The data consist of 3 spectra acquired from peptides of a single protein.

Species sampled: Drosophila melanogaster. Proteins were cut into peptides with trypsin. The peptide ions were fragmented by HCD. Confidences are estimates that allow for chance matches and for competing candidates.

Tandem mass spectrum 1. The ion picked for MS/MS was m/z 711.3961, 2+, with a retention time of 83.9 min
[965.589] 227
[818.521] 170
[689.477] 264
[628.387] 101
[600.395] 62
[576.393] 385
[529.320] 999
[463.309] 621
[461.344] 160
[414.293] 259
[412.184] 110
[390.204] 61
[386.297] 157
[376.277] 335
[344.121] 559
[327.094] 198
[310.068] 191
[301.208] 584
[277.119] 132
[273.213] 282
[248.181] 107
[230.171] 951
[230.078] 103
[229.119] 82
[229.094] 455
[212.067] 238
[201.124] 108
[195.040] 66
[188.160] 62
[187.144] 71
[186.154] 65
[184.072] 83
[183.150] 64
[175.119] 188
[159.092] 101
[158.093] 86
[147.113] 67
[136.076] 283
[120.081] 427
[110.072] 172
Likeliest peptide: NNDIFELLSK(tmt), 0.99
Peaks accounted for: y1 = 376.277, y2 = 463.309, y3 = 576.393, y4 = 689.477, y5 = 818.521, y6 = 965.589, b2 = 229.094, b3 = 344.121, b2-17 = 212.067, b3-17 = 327.094, internal-LS = 201.124, internal-DI = 229.119, internal-ND = 230.078, internal-FE = 277.119, internal-IFE = 390.204, immonium F = 120.081, intact tag = 230.171

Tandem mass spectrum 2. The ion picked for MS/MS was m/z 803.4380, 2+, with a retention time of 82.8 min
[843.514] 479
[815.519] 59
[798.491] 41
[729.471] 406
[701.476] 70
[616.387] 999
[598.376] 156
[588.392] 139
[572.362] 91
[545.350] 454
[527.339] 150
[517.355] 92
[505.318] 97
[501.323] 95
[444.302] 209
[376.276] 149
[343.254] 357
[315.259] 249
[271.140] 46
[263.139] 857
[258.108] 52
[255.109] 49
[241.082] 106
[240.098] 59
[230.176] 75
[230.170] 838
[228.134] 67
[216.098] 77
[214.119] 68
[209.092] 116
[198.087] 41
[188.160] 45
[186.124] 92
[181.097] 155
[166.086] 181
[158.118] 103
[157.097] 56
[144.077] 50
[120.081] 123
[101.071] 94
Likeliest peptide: (tmt)-ITTAINVGSQEPF, 0.99
Peaks accounted for: y1 = 166.086, y2 = 263.139, b1 = 343.254, b2 = 444.302, b3 = 545.350, b4 = 616.387, b5 = 729.471, b6 = 843.514, b3-18 = 527.339, b4-18 = 598.376, a1 = 315.259, a3 = 517.355, a4 = 588.392, a5 = 701.476, a6 = 815.519, internal-VG = 157.097, internal-NV-28 = 186.124, internal-SQ-18 = 198.087, internal-NV = 214.119, internal-SQ = 216.098, internal-IN = 228.134, internal-QE-18 = 240.098, internal-QE = 258.108, internal-NVG = 271.140, immonium Q = 101.071, immonium F = 120.081, intact tag = 230.170

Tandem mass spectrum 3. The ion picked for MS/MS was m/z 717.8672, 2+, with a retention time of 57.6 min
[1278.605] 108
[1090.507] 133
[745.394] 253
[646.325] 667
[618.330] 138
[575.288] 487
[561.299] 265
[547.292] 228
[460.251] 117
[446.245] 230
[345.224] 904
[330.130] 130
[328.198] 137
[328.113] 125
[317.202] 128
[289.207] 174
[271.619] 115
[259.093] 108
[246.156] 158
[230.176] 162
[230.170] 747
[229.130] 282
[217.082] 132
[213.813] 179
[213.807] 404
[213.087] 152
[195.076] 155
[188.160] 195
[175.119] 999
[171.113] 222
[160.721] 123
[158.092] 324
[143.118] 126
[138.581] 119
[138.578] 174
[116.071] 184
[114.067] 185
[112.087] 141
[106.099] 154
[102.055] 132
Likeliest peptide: (tmt)-SQ(deam)EAVETDVAR, 0.99
Peaks accounted for: y1 = 175.119, y2 = 246.156, y3 = 345.224, y4 = 460.251, y5 = 561.299, b1 = 317.202, b2 = 446.245, b3 = 575.288, b4 = 646.325, b5 = 745.394, b8 = 1090.507, y1-17 = 158.092, y2-17 = 229.130, y3-17 = 328.198, a1 = 289.207, a3 = 547.292, a4 = 618.330, internal-AV-28 = 143.118, internal-AV = 171.113, internal-TD = 217.082, internal-Q(deam)E = 259.093, internal-Q(deam)EA = 330.130, immonium E = 102.055, immonium R-17 = 112.087, intact tag = 230.170

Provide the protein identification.
DNA replication licensing factor Mcm3 (Mcm3, Q9XYU1).

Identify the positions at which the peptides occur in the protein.
NNDIFELLSK (287-296), SQEAVETDVAR (593-603), ITTAINVGSQEPF (779-791).

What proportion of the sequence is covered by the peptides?
34 of 819 residues; coverage 4%.